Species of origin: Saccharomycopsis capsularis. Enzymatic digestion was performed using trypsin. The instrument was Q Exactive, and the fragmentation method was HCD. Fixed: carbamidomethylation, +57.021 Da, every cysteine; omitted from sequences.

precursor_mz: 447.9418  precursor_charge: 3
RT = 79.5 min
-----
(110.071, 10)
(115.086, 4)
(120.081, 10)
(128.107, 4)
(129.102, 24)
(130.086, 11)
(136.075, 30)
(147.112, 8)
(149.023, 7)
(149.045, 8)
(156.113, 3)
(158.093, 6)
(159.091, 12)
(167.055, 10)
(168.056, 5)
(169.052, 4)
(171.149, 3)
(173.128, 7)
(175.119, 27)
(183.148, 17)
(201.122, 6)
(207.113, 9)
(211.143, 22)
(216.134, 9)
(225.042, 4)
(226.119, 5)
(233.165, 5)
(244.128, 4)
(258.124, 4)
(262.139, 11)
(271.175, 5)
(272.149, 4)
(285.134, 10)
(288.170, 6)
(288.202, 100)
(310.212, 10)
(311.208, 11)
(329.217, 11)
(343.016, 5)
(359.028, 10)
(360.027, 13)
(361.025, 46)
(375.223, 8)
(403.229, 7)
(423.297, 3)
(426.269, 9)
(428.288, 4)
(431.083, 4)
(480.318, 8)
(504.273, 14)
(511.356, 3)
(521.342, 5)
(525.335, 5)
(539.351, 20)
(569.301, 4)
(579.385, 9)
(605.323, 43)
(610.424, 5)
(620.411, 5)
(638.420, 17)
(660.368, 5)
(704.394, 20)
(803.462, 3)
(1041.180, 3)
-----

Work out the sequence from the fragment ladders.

For the precursor at m/z 447.9418 in charge state 3+, the neutral mass is 1340.804 Da.

The y ladder begins at 19.018 (water plus a proton) and is read from the C-terminus:
y1 175.119: +156.101 = R
y2 288.202: +113.083 = L/I
y3 403.229: +115.027 = D
y4 504.273: +101.044 = T
y5 605.323: +101.050 = T
y6 704.394: +99.071 = V
y7 803.462: +99.068 = V
MH+ minus the last y ion: 538.35 = residues not identified by this step

From the N-terminus, the b series, with one proton (1.007) as its origin:
b2 216.134: +215.127 = tentatively K + S, order unknown
b3 329.217: +113.083 = L/I
b4 426.269: +97.052 = P
b5 539.351: +113.082 = L/I
b6 638.420: +99.069 = V

What the steps support is [gap 215.127]LPLVVTTDLR; they leave the rest open. L is written for L/I.

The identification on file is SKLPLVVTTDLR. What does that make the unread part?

215.127: SK, 215.127 by calculation
Peptide mass: 1340.803 Da (calculated).

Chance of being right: 99%
Fragment matches: 288.202 -> y2 | 605.323 -> y5 | 175.119 -> y1 | 211.143 -> internal-LP | 539.351 -> b5 | 704.394 -> y6 | 638.420 -> b6 | 183.148 -> internal-LP-CO | 504.273 -> y4 | 311.208 -> b3-H2O | 329.217 -> b3 | 310.212 -> internal-PLV | 216.134 -> b2 | 426.269 -> b4 | 173.128 -> internal-VT-CO | 403.229 -> y3 | 201.122 -> internal-VT | 158.093 -> y1-NH3 | 521.342 -> b5-H2O | 620.411 -> b6-H2O | 271.175 -> y2-NH3 | 610.424 -> a6 | 244.128 -> y4-NH3^2 | 803.462 -> y7 | 423.297 -> internal-LPLV | 511.356 -> a5